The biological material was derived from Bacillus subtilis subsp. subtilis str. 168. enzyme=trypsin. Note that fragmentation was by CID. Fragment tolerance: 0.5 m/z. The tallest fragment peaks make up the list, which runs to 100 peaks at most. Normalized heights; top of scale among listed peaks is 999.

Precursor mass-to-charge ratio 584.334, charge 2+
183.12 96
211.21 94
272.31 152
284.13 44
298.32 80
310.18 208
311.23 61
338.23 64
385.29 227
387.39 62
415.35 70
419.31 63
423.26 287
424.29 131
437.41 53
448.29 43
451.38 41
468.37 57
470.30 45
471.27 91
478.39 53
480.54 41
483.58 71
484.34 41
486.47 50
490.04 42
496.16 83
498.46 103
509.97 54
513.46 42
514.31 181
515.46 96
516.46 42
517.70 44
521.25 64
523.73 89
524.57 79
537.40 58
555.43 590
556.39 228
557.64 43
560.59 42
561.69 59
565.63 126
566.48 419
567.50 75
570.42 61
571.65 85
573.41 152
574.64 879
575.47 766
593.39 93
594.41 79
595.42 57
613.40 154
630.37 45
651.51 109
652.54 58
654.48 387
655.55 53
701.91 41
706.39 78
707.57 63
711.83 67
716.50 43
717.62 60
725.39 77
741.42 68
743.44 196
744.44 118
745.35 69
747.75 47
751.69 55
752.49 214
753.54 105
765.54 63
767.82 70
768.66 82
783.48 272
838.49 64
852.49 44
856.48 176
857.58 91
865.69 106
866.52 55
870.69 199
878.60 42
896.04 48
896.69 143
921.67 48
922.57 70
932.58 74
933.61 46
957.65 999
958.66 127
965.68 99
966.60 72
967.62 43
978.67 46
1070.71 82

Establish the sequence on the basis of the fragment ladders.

Neutral precursor mass: 1166.653 Da, from m/z 584.334 at charge 2+.

Take water plus a proton (19.018) as the start and read the y series from the C-terminus:
y2 272.31: +253.29 = possibly P + R
y4 498.46: +226.15 = possibly E + P, or L/I + L/I
y5 555.43: +56.97 = G
y6 654.48: +99.05 = V
y8 870.69: +216.21 = possibly D + T, or E + S
y9 957.65: +86.96 = S
y10 1070.71: +113.06 = L/I
From: last y ion; to: whole peptide (MH+); difference: 96.95 = P

b series (read from the N-terminus; start 1.007, a proton):
b2 211.21: +210.20 = possibly L/I + P
b3 298.32: +87.11 = S
b5 514.31: +215.99 = possibly D + T, or E + S
b6 613.40: +99.09 = V
b? 896.69: +283.29 = possibly P + W
What is left from the last b ion to MH+ less water: 252.96 = possibly P + R

Result: PLS[215.99]VG[226.15][253.29], incomplete where a mass is shown. L is written for L/I.

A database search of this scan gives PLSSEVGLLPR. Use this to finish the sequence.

SE accounts for the 215.99 gap (calc. 216.075).
LL accounts for the 226.15 gap (calc. 226.168).
PR accounts for the 253.29 gap (calc. 253.154).
The whole peptide comes to 1166.666 Da, against 1166.653 measured.

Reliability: almost certain, 99%
Peaks accounted for: 183.12: a2+, 211.21: b2+, 272.31: y2+, 298.32: b3+, 385.29: b4+ or y3+, 498.46: y4+, 514.31: b5+, 537.40: y5-H2O+, 555.43: y5+, 556.39: y5+ iso1, 613.40: b6+, 654.48: y6+, 655.55: y6+ iso1, 783.48: b8+ or y7+, 852.49: y8-H2O+, 870.69: y8+, 878.60: b9-H2O+, 896.69: b9+, 957.65: y9+, 958.66: y9+ iso1, 965.68: a10+, 1070.71: y10+